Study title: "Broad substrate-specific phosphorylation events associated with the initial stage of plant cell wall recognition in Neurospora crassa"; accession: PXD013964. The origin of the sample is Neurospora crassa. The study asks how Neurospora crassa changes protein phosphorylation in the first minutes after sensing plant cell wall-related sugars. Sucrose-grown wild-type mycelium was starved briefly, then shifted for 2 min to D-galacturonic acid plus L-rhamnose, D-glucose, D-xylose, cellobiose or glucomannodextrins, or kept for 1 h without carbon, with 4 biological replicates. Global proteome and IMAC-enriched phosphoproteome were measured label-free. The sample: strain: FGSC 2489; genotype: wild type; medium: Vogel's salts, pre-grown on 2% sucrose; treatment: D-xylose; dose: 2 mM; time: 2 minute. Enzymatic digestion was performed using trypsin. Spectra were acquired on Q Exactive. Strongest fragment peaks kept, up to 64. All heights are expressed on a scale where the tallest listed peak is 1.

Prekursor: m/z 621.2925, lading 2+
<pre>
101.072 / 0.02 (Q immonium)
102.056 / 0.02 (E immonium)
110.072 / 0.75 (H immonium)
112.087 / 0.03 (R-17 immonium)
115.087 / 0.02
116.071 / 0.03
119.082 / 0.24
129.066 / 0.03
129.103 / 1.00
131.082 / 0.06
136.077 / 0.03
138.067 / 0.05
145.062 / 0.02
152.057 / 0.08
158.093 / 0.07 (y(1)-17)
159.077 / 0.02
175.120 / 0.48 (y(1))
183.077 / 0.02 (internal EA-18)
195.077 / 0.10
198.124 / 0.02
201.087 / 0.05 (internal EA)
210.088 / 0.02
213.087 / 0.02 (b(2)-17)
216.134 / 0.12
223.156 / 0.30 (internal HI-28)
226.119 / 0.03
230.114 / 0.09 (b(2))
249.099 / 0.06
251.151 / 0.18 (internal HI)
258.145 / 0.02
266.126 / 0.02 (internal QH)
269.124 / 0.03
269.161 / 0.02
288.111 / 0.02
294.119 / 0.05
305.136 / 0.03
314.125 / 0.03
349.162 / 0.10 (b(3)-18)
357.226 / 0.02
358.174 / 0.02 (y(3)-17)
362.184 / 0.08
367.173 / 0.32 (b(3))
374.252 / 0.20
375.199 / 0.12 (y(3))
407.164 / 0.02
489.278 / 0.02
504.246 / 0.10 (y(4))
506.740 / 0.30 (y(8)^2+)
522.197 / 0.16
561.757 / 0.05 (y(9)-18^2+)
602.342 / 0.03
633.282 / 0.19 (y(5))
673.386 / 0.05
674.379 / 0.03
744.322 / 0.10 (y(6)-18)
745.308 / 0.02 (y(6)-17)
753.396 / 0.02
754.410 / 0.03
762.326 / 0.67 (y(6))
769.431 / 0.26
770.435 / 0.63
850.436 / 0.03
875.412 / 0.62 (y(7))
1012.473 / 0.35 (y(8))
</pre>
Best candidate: TQHIEEEAER
Confidence in the match: 99%
Cleavages seen: 7 of 9; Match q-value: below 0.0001; Protein: Fatty acid synthase subunit alpha (cel-1, V5IMT9); Residues: 1462-1471; Protein's organism: Neurospora crassa; Observed mass: 1240.570 Da; Order not shown by the fragments: T1-Q2, A8-E9